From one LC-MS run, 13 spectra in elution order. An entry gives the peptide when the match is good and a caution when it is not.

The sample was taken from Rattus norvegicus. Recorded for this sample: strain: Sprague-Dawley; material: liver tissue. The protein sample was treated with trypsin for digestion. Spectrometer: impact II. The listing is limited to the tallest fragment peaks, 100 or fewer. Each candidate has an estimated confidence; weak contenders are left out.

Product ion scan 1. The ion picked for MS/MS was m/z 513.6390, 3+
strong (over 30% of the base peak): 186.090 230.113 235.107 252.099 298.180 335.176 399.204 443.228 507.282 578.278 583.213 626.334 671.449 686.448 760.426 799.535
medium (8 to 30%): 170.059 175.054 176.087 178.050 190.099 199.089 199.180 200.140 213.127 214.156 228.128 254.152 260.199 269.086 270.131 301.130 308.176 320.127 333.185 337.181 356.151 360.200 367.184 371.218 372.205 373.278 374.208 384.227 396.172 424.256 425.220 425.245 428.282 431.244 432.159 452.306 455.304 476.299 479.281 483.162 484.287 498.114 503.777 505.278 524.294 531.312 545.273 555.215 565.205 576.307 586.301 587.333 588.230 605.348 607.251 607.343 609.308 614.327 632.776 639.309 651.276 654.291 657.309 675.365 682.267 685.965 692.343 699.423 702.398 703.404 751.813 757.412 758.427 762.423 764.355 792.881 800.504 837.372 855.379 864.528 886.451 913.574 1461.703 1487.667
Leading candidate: RNQLNLEANILLK (90%)
Elemental formula: C67H119N21O20; Theoretical neutral mass: 1537.8940 Da; Mass error: +0.7 ppm; Explained intensity: 12%; Bonds covered: 6 of 12; Observed mass: 1537.895 Da
Ions assigned: [(260.20, "y2"), (373.28, "y3"), (671.45, "y6"), (800.50, "y7"), (913.57, "y8"), (399.20, "b3"), (626.33, "b5"), (609.31, "b5-NH3"), (371.22, "a3")]

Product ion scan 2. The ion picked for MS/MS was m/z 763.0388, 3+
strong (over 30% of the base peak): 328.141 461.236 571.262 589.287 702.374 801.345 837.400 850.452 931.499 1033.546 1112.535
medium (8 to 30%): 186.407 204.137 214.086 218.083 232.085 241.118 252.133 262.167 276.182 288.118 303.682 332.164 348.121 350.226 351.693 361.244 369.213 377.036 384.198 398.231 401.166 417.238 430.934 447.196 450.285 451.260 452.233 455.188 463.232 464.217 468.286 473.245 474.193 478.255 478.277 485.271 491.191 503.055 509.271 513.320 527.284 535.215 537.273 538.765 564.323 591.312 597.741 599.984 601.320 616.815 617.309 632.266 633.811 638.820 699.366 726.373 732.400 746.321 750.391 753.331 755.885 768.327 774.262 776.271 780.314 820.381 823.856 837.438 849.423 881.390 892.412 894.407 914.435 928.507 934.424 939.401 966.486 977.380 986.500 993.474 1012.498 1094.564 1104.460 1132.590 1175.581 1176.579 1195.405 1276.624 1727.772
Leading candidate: VHLQQSGSFQYYFLQGQEK (90%)
Elemental formula: C105H151N27O31; Theoretical neutral mass: 2286.1069 Da; Mass error: -5.4 ppm; Explained intensity: 21%; Bonds covered: 8 of 18; Observed mass: 2286.095 Da
Ions assigned: [(461.24, "y4"), (589.29, "y5"), (702.37, "y6"), (351.69, "y6^2"), (1012.50, "y8"), (1175.58, "y9"), (478.28, "b4"), (750.39, "b7"), (837.44, "b8"), (1112.54, "b10"), (820.38, "b8-NH3"), (966.49, "b9-H2O"), (450.29, "a4")]

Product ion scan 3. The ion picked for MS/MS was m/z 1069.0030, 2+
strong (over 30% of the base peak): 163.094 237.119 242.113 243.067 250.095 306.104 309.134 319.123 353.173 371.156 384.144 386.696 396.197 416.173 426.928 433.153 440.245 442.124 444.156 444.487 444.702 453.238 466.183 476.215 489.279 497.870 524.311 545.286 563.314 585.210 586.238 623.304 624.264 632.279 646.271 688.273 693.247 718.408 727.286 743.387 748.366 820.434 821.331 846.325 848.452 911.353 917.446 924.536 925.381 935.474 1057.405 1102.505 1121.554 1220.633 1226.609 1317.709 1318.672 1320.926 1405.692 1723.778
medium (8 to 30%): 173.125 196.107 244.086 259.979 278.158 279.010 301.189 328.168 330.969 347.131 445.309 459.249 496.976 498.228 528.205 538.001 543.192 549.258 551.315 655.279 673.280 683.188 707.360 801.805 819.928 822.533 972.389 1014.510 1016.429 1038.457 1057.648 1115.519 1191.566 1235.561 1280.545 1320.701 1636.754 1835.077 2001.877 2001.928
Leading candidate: TAQDSETSPVWDLGSSSLTR (90%)
Elemental formula: C89H141N25O36; Theoretical neutral mass: 2135.9971 Da; Mass error: -2.6 ppm; Explained intensity: 8%; Bonds covered: 6 of 19; Observed mass: 2135.991 Da
Ions assigned: [(563.31, "y5"), (707.36, "y7"), (935.47, "y9"), (1121.55, "y10"), (1220.63, "y11"), (416.17, "b4"), (459.25, "y4-NH3")]

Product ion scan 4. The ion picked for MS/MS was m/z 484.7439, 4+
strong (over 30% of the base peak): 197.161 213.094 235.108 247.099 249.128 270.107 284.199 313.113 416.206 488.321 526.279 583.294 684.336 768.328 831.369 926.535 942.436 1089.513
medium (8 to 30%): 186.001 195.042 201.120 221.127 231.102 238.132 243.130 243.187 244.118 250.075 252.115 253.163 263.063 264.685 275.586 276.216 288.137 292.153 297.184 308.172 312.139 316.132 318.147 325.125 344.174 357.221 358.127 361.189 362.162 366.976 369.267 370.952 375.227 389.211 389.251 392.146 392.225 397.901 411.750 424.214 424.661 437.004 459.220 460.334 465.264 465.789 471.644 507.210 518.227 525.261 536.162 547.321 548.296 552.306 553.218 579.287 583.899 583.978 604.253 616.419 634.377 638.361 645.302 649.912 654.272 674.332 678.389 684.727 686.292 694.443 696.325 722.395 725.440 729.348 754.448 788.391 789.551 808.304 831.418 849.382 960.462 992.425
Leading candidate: KFVIPDFEEFTGHVDR (99%)
Elemental formula: C90H130N22O26; Theoretical neutral mass: 1934.9527 Da; Mass error: -3.2 ppm; Explained intensity: 23%; Bonds covered: 8 of 15; Observed mass: 1934.946 Da
Ions assigned: [(389.21, "y3"), (526.28, "y4"), (583.29, "y5"), (292.15, "y5^2"), (684.34, "y6"), (831.42, "y7"), (416.21, "y7^2"), (960.46, "y8"), (1089.51, "y9"), (488.32, "b4"), (942.44, "y8-H2O"), (392.15, "internal-DFE"), (507.21, "internal-EEFT")]

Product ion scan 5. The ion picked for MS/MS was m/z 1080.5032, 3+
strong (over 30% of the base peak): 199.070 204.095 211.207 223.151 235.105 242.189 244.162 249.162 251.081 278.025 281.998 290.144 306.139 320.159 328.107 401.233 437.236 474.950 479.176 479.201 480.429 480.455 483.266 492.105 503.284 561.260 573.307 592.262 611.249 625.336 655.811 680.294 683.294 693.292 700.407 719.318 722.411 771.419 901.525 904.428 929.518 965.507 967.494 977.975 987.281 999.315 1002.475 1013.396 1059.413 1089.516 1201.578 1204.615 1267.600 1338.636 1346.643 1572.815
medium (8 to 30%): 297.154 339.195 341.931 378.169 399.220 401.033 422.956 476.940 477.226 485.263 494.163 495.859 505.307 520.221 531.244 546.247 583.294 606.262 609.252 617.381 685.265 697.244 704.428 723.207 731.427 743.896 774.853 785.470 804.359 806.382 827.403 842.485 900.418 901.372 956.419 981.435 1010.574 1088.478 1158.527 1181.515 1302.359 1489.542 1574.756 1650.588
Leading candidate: IYAEDPDNNFMPGAGPLVHLSTPPPDMSTR (60%) or something unlisted (40%)
Observed mass: 3238.488 Da
Ions assigned: [(609.25, "y5"), (900.42, "y8"), (1088.48, "y10"), (1201.58, "y11"), (1338.64, "y12"), (965.51, "y19^2"), (477.23, "b4"), (592.26, "b5"), (1267.60, "b24^2"), (249.16, "a2")]

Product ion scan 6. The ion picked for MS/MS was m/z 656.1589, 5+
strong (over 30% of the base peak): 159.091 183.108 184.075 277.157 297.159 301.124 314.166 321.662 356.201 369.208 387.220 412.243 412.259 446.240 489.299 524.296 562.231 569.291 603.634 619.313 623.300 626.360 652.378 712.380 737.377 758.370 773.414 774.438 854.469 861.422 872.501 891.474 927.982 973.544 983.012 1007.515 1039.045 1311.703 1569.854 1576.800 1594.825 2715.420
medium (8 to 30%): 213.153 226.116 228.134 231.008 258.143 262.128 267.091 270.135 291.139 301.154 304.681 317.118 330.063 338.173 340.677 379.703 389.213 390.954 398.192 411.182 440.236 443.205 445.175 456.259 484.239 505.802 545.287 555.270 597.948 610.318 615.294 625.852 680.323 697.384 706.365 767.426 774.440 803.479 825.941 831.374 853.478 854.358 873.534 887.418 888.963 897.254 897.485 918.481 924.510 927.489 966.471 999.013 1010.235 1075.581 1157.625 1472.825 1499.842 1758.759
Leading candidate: LNSVQSSERPLFLVHPIEGSITVFHSLAAK (90%)
Elemental formula: C149H238N40O43; Theoretical neutral mass: 3275.7666 Da; Mass error: -2.6 ppm; Explained intensity: 18%; Bonds covered: 8 of 29; Observed mass: 3275.758 Da
Ions assigned: [(489.30, "y5"), (626.36, "y6"), (387.22, "y7^2"), (872.50, "y8"), (973.54, "y9"), (1472.83, "y14"), (1569.85, "y15"), (228.13, "b2"), (854.47, "b15^2"), (304.68, "y6-H2O^2"), (297.16, "b3-H2O")]

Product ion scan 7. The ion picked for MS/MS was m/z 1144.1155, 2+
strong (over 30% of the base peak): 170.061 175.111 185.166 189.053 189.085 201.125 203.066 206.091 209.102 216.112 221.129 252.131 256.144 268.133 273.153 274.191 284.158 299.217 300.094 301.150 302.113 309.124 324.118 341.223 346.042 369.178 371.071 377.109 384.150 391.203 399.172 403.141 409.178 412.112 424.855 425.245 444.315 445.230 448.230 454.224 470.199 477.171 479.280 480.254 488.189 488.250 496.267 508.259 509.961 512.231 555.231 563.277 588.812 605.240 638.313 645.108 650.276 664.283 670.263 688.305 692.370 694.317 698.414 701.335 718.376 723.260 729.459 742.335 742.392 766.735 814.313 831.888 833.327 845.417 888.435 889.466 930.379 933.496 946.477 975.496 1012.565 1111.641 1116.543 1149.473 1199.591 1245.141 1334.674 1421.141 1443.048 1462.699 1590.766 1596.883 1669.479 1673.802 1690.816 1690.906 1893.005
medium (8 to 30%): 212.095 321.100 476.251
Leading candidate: HAAEVLAQENLVGLLEPINTR (90%)
Elemental formula: C100H167N29O32; Theoretical neutral mass: 2286.2332 Da; Mass error: -7.3 ppm; Explained intensity: 10%; Bonds covered: 6 of 20; Observed mass: 2286.216 Da
Ions assigned: [(1012.57, "y9"), (1111.64, "y10"), (209.10, "b2"), (409.18, "b4"), (508.26, "b5"), (692.37, "b7"), (588.81, "b11^2"), (480.25, "a5")]

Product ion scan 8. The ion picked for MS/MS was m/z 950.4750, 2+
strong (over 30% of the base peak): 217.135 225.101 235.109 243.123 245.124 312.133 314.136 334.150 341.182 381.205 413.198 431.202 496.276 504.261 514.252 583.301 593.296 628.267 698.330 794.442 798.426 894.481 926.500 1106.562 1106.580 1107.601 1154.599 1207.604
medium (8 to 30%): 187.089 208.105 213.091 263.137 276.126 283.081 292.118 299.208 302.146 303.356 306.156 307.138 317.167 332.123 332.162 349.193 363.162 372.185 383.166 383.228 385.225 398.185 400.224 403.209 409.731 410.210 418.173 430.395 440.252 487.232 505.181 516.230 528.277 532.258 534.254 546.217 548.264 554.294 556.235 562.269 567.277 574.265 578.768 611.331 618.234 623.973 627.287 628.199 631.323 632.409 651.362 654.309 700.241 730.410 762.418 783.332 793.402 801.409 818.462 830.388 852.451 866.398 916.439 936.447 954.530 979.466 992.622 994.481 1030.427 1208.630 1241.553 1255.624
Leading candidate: VYPFWTPDTPLSSYVK (90%)
Elemental formula: C93H130N18O25; Theoretical neutral mass: 1898.9455 Da; Mass error: -5.3 ppm; Explained intensity: 13%; Bonds covered: 6 of 15; Observed mass: 1898.935 Da
Ions assigned: [(496.28, "y4"), (583.30, "y5"), (894.48, "y8"), (1106.58, "y10"), (1207.60, "y11"), (263.14, "b2"), (245.12, "b2-H2O")]

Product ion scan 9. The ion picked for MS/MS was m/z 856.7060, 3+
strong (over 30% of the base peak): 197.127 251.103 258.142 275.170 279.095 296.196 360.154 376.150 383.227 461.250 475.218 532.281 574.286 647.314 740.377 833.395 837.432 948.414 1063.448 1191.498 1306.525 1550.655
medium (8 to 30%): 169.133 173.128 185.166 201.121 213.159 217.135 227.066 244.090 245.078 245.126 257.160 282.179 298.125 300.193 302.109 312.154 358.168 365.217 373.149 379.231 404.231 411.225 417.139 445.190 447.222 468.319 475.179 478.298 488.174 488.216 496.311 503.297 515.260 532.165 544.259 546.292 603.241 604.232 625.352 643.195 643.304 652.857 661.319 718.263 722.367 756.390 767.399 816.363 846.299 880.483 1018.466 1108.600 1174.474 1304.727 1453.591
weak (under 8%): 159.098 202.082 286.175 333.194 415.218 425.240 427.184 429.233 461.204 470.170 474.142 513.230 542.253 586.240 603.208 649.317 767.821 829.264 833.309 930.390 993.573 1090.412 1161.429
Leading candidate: DYPVVSIEDPFDQDDWDAWQK (99%)
Elemental formula: C117H158N26O40; Theoretical neutral mass: 2567.1129 Da; Mass error: -6.5 ppm; Explained intensity: 68%; Bonds covered: 16 of 20; Observed mass: 2567.096 Da
Ions assigned: [(275.17, "y2"), (461.25, "y3"), (532.28, "y4"), (647.31, "y5"), (833.40, "y6"), (948.41, "y7"), (1063.45, "y8"), (1191.50, "y9"), (1306.53, "y10"), (1453.59, "y11"), (1550.66, "y12"), (279.10, "b2"), (376.15, "b3"), (475.22, "b4"), (574.29, "b5"), (661.32, "b6"), (1018.47, "b9"), (257.16, "y2-H2O"), (258.14, "y2-NH3"), (515.26, "y4-NH3"), (816.36, "y6-NH3"), (1174.47, "y9-NH3"), (643.30, "b6-H2O"), (756.39, "b7-H2O"), (251.10, "a2"), (447.22, "a4"), (546.29, "a5"), (169.13, "internal-PV-CO"), (173.13, "internal-SI-CO"), (197.13, "internal-PV"), (201.12, "internal-SI"), (217.14, "internal-PF-CO"), (227.07, "internal-ED-H2O"), (244.09, "internal-DQ"), (245.08, "internal-ED"), (245.13, "internal-PF"), (282.18, "internal-VSI-H2O"), (286.18, "internal-VVS"), (296.20, "internal-PVV"), (300.19, "internal-VSI"), (360.15, "internal-DPF"), (373.15, "internal-WDA"), (383.23, "internal-PVVS"), (417.14, "internal-DDW"), (429.23, "internal-VSIE"), (445.19, "internal-SIED"), (474.14, "internal-DQDD"), (475.18, "internal-DPFD"), (488.17, "internal-DWDA"), (488.22, "internal-PFDQ"), (496.31, "internal-PVVSI"), (532.17, "internal-DDWD"), (603.24, "internal-PFDQD"), (625.35, "internal-PVVSIE"), (718.26, "internal-PFDQDD")]

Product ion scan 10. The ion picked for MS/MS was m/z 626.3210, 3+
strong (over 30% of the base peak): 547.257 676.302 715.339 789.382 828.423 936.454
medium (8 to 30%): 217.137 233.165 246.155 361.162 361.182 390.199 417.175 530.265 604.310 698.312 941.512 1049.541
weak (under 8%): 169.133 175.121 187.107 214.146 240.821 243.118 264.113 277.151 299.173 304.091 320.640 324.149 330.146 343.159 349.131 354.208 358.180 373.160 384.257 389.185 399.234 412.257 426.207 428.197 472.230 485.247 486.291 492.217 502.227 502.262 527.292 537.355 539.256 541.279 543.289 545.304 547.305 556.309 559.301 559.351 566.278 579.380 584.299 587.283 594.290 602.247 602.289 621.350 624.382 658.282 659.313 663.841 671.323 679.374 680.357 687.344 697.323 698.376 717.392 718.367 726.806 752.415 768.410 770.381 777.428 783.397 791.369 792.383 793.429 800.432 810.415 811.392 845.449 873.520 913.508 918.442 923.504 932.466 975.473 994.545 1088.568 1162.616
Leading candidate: LMGDLGQLIFLEWDAR (99%)
Elemental formula: C86H133N21O24S; Theoretical neutral mass: 1875.9553 Da; Mass error: -7.5 ppm; Explained intensity: 68%; Bonds covered: 12 of 15; Observed mass: 1875.941 Da
Ions assigned: [(175.12, "y1"), (246.16, "y2"), (361.18, "y3"), (547.26, "y4"), (676.30, "y5"), (789.38, "y6"), (936.45, "y7"), (1049.54, "y8"), (1162.62, "y9"), (417.18, "b4"), (530.27, "b5"), (587.28, "b6"), (715.34, "b7"), (828.42, "b8"), (941.51, "b9"), (1088.57, "b10"), (658.28, "y5-H2O"), (330.15, "y5-NH3^2"), (918.44, "y7-H2O"), (697.32, "b7-H2O"), (698.31, "b7-NH3"), (810.42, "b8-H2O"), (811.39, "b8-NH3"), (923.50, "b9-H2O"), (217.14, "a2"), (389.19, "a4"), (687.34, "a7"), (800.43, "a8"), (913.51, "a9"), (299.17, "internal-LGQ"), (343.16, "internal-GDLG"), (390.20, "internal-FLE")]

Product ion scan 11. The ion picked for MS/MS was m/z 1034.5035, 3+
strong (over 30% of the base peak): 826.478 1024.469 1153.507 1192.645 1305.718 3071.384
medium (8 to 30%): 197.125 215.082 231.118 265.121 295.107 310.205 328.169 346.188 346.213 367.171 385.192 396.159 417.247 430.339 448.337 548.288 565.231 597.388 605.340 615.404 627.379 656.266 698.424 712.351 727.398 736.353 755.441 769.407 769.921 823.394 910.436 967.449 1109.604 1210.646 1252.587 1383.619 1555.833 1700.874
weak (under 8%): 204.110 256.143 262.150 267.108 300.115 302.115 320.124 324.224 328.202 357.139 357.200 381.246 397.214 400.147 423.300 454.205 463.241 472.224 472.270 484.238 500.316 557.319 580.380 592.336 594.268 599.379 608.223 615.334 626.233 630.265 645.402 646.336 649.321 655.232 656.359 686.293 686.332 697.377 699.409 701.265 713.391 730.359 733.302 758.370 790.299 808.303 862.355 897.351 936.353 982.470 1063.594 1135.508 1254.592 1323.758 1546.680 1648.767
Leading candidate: VPLIGFAGAPWTLMTYMVEGGSSSTMAQAK (99%)
Elemental formula: C139H217N33O41S3; Theoretical neutral mass: 3100.5072 Da; Mass error: -6.0 ppm; Explained intensity: 54%; Bonds covered: 22 of 29; Observed mass: 3100.489 Da
Ions assigned: [(346.21, "y3"), (417.25, "y4"), (548.29, "y5"), (649.32, "y6"), (736.35, "y7"), (823.39, "y8"), (910.44, "y9"), (967.45, "y10"), (484.24, "y10^2"), (1024.47, "y11"), (1153.51, "y12"), (1252.59, "y13"), (1383.62, "y14"), (1546.68, "y15"), (197.13, "b2"), (423.30, "b4"), (627.38, "b6"), (698.42, "b7"), (755.44, "b8"), (826.48, "b9"), (1109.60, "b11"), (1210.65, "b12"), (1323.76, "b13"), (1555.83, "b15"), (1135.51, "y12-H2O"), (1192.65, "b12-H2O"), (1305.72, "b13-H2O"), (1700.87, "b16-H2O"), (295.11, "internal-YM"), (302.12, "internal-STM-H2O"), (320.12, "internal-STM"), (324.22, "internal-PLI"), (381.25, "internal-PLIG"), (396.16, "internal-MTY"), (730.36, "internal-PWTLMT")]

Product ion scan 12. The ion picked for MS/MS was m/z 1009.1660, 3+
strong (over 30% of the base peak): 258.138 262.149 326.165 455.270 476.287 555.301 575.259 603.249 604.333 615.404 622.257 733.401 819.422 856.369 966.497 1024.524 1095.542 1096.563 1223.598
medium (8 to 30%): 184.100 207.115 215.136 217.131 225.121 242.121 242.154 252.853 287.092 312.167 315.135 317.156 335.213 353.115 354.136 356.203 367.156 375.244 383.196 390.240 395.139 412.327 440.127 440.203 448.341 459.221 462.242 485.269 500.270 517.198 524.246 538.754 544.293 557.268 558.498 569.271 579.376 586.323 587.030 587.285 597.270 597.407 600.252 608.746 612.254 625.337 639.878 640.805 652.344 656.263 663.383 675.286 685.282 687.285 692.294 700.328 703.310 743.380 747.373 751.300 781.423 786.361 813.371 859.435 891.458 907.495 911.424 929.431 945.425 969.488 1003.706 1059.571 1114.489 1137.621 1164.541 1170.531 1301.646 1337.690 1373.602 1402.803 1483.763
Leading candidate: SSQNWSLAADAGLLQFLQEFSQQTISR (90%)
Elemental formula: C133H205N37O44; Theoretical neutral mass: 3024.4941 Da; Mass error: -5.9 ppm; Explained intensity: 23%; Bonds covered: 10 of 26; Observed mass: 3024.476 Da
Ions assigned: [(262.15, "y2"), (476.29, "y4"), (604.33, "y5"), (819.42, "y7"), (966.50, "y8"), (1095.54, "y9"), (1223.60, "y10"), (1483.76, "y12"), (603.25, "b5"), (945.43, "b9"), (586.32, "y5-H2O"), (1114.49, "b11-NH3"), (1170.53, "b12-H2O"), (575.26, "a5")]

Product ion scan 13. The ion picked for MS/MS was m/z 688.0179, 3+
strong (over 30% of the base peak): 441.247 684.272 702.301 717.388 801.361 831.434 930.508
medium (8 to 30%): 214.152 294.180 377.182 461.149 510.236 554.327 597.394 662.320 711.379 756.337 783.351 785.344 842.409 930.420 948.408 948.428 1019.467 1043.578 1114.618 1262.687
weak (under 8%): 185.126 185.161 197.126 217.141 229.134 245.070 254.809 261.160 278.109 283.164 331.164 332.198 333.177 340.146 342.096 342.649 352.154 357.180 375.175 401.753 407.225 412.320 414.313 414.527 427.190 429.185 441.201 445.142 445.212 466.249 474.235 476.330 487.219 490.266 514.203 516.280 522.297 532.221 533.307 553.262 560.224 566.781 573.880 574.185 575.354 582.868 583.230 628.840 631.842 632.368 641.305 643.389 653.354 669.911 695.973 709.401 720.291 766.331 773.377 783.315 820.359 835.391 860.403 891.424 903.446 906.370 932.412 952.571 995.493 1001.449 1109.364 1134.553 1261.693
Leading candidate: QLDEDTVFALVNYIFFK (99%)
Elemental formula: C99H144N20O28; Theoretical neutral mass: 2061.0459 Da; Mass error: -6.8 ppm; Explained intensity: 61%; Bonds covered: 11 of 16; Observed mass: 2061.032 Da
Ions assigned: [(294.18, "y2"), (441.25, "y3"), (554.33, "y4"), (717.39, "y5"), (831.43, "y6"), (930.51, "y7"), (1043.58, "y8"), (522.30, "y8^2"), (1114.62, "y9"), (1261.69, "y10"), (357.18, "b3"), (702.30, "b6"), (801.36, "b7"), (948.43, "b8"), (1019.47, "b9"), (340.15, "b3-NH3"), (583.23, "b5-H2O"), (684.27, "b6-H2O"), (783.35, "b7-H2O"), (930.42, "b8-H2O"), (1001.45, "b9-H2O"), (214.15, "a2"), (185.13, "internal-AL"), (261.16, "internal-IF"), (332.20, "internal-FAL"), (377.18, "internal-VNY"), (461.15, "internal-DEDT"), (490.27, "internal-LVNY"), (1262.69, "y10 iso1")]